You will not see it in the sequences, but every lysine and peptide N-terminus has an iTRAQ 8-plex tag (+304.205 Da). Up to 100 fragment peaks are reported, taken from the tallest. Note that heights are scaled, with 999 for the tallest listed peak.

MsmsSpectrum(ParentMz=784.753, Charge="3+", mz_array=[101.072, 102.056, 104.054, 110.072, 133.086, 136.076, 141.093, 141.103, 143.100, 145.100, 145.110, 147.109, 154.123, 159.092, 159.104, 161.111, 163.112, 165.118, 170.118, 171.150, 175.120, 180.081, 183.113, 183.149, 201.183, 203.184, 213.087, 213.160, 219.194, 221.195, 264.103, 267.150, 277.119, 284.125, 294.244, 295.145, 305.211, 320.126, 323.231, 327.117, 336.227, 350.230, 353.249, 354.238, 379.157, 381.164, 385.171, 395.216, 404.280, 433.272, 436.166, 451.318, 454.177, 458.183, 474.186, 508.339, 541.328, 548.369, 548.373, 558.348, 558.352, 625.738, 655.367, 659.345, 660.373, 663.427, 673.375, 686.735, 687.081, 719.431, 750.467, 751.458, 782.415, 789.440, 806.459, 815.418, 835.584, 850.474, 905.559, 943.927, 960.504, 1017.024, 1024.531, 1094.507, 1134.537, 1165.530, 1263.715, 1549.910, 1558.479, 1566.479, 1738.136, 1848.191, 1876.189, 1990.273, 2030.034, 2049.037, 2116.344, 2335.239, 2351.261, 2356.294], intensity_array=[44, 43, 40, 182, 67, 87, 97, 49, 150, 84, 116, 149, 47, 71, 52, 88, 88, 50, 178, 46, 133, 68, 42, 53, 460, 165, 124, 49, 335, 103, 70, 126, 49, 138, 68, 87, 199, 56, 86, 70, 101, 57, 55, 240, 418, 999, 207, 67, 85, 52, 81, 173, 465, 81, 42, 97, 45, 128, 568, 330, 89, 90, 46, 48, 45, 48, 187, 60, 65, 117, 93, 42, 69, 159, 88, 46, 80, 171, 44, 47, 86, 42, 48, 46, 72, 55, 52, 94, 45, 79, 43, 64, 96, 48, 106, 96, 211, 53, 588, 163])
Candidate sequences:
1. QNLEPLFEQYIN(deam)NLRR (outside chance)
2. QNLEPLFEQ(deam)YINNLRR (outside chance)
Positional isomers that this scan does not fully resolve.
Ions assigned (first sequence): y(1) (175.120), y(4) (558.348), y(5) (673.375), y(12)^2 (782.415), y(15)^2 (960.504), b(1) (433.272), b(4) (789.440), Q immonium (101.072), E immonium (102.056), Y immonium (136.076), whole tag (305.211)

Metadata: Sample from Homo sapiens. Experimental condition: material: wound scraping; clinical group: neuropathic diabetic foot ulcer. Enzyme: trypsin. Acquired on Q Exactive. Charge deconvolution was applied to those fragments whose charge was readable.